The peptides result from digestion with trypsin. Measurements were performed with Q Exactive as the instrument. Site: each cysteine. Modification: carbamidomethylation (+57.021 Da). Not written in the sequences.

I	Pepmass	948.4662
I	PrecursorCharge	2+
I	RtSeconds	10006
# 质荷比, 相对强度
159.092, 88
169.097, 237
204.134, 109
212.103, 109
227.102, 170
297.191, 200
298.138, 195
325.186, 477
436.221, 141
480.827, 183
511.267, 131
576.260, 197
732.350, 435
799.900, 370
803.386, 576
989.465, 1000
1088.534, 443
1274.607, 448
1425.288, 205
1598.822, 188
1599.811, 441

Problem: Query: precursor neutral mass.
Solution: Evaluating 2 × (m/z − 1.00728) gives 1894.918 Da.

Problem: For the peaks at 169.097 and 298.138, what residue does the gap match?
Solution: The spacing of 129.041 matches glutamate (E), whose residue mass is 129.043.

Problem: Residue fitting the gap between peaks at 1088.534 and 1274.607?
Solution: A residue mass of 186.079, that of tryptophan (W), matches the observed gap of 186.073.

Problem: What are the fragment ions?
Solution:
- 204.134: y(2) +GK
- 576.260: y(5) +DEQ
- 732.350: y(7) +GV
- 803.386: y(8) +A
- 989.465: y(9) +W
- 1088.534: y(10) +V
- 1274.607: y(11) +W
- 799.900: y(15)^2
- 169.097: b(2) +AP
- 298.138: b(3) +E
- 212.103: int. PGG
- 227.102: int. PE
- 325.186: int. PGGI
- 511.267: int. PGGIW
- 159.092: immonium W

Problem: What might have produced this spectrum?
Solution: APEPGGIWVWAGVDEQGK
ID confidence: near certain
Lower-ranked matches: n/a

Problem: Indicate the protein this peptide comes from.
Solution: Macro domain-containing protein (PA1746, Q9I2Z1), residues 54 to 71.

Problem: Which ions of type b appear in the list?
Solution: b2 and b3.

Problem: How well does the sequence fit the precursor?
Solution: The theoretical m/z is 948.4680, which gives an error of -1.9 ppm.

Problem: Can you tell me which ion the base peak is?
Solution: The ion y(9) gives the peak at m/z 989.465; it corresponds to the last 9 residues (WAGVDEQGK), charge 1+.